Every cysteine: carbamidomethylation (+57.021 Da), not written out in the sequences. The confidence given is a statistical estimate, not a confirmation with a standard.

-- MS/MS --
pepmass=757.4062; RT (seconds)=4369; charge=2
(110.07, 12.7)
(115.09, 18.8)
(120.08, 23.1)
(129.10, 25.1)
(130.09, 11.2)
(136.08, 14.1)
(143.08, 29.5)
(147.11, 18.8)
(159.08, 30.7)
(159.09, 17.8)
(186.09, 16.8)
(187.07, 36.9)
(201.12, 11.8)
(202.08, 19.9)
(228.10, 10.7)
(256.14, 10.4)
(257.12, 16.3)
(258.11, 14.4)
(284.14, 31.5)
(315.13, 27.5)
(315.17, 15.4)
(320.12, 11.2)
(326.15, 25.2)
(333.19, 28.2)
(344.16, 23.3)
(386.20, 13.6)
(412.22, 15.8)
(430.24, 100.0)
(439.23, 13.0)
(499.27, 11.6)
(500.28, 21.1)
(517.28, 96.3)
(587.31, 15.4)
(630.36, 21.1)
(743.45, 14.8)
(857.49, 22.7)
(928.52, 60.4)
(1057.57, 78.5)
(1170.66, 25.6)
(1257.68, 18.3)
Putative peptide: AANSLEANLISPWK
Certainty: firm
Other candidates: none
Calculated mass: 1512.7936 Da; Mass error: +2.8 ppm; Explained intensity: 80%; Backbone bonds with an ion: 12 of 13; Species: Dreissena polymorpha; Precursor neutral mass: 1512.798 Da; Order not shown by the fragments: none
Ion assignments: 147.11 (y1), 333.19 (y2), 430.24 (y3), 517.28 (y4), 630.36 (y5), 743.45 (y6), 857.49 (y7), 928.52 (y8), 1057.57 (y9), 1170.66 (y10), 1257.68 (y11), 143.08 (b2), 257.12 (b3), 344.16 (b4), 129.10 (y1-H2O), 130.09 (y1-NH3), 499.27 (y4-H2O), 326.15 (b4-H2O), 439.23 (b5-H2O), 115.09 (a2), 186.09 (internal AN), 201.12 (internal SL), 202.08 (internal NS), 256.14 (internal PW-CO), 284.14 (internal PW), 315.13 (internal EAN), 315.17 (internal NSL), 386.20 (internal ANSL), 159.09 (immonium W)

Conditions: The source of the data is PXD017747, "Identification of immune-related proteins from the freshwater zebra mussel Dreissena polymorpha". Species of origin: Dreissena polymorpha. Peptides were produced with trypsin as the protease. Acquisition was done on Q Exactive HF.